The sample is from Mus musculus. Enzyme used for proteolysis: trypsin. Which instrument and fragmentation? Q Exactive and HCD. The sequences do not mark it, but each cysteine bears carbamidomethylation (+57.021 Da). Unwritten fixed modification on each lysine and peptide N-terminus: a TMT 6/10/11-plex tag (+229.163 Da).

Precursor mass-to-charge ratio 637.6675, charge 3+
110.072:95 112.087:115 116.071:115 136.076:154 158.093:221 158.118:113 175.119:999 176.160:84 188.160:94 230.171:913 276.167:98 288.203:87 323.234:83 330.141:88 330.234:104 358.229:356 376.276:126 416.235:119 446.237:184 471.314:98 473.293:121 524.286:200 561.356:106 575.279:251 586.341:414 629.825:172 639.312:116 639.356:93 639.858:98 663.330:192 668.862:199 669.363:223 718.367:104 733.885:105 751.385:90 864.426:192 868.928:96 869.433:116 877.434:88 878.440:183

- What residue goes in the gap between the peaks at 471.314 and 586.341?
  The gap amounts to 115.027; the matching residue is aspartate (D) at residue mass 115.027.

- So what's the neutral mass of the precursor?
  1909.981 Da; that is (m/z − 1.00728) times 3.

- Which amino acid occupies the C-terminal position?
  R, that is, arginine.

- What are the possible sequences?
  QLDYDKDEVGDR
Match probability: 99%
Not ruled out: none found

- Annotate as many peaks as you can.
  175.119 = y1, 230.171 = intact tag, 586.341 = b3, 358.229 = b1, 575.279 = y5, 669.363 = b7²⁺ isotope, 158.093 = y1-NH3, 524.286 = y7²⁺, 668.862 = b7²⁺, 663.330 = y9²⁺, 864.426 = b5, 446.237 = y4, 136.076 = imm(Y), 473.293 = internal DK, 112.087 = imm(R-NH3), 330.234 = a1, 471.314 = b2, 751.385 = internal DYDK, 330.141 = y3-NH3

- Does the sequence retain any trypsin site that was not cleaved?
  Count: 1. Location: after K6.

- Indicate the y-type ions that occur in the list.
  y1, y4, y5, y7 and y9.

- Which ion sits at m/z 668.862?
  That peak, m/z 668.862, is b7²⁺: the first 7 residues (QLDYDKD), charge 2+.

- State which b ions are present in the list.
  b1, b2, b3, b5 and b7.